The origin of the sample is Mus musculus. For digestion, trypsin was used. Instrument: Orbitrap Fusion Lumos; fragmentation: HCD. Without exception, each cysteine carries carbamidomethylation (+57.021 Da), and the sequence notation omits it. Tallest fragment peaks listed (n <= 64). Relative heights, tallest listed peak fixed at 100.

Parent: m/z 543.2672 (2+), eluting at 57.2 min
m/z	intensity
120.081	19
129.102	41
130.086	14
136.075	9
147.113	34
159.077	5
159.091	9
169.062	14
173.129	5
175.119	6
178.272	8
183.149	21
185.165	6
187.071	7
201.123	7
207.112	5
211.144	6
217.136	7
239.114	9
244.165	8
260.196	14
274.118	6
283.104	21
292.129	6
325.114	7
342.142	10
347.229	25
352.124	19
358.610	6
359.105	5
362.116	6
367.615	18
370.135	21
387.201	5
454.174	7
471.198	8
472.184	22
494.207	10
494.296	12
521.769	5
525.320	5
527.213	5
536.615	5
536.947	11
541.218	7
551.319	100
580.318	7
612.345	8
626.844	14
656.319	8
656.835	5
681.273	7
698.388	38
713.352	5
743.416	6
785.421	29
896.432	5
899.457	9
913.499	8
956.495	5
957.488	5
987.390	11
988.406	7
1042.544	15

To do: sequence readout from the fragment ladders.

For precursor m/z 543.2672 and charge 2+: neutral mass 1084.520 Da.

The y ladder begins at 19.018 (water plus a proton) and is read from the C-terminus:
y1 147.113: +128.095 = K
y2 260.196: +113.083 = L/I
y3 347.229: +87.033 = S
y4 494.296: +147.067 = F
y5 551.319: +57.023 = G
y6 698.388: +147.069 = F
y7 785.421: +87.033 = S
y8 899.457: +114.036 = N
Interval from the last y ion to the full peptide (MH+): 186.07 = a gap consistent with W, or A + D, or E + G

These singly charged ions give only part of the sequence: {186.07}NSFGFSLK. Leu and Ile weigh the same, so both are written L.

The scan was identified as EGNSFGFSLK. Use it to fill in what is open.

The gap of 186.07 is EG, calculated 186.064.
The peptide's calculated mass is 1084.519 Da.

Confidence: high
Ions assigned:
| m/z | ion |
|---|---|
| 120.081 | immonium F |
| 129.102 | y1-H2O |
| 130.086 | y1-NH3 |
| 147.113 | y1 |
| 159.077 | a2 |
| 169.062 | b2-H2O |
| 173.129 | internal SL-CO |
| 187.071 | b2 |
| 201.123 | internal SL |
| 260.196 | y2 |
| 274.118 | internal SFG-H2O |
| 283.104 | b3-H2O |
| 292.129 | internal SFG |
| 347.229 | y3 |
| 370.135 | b4-H2O |
| 494.296 | y4 |
| 551.319 | y5 |
| 698.388 | y6 |
| 785.421 | y7 |
| 899.457 | y8 |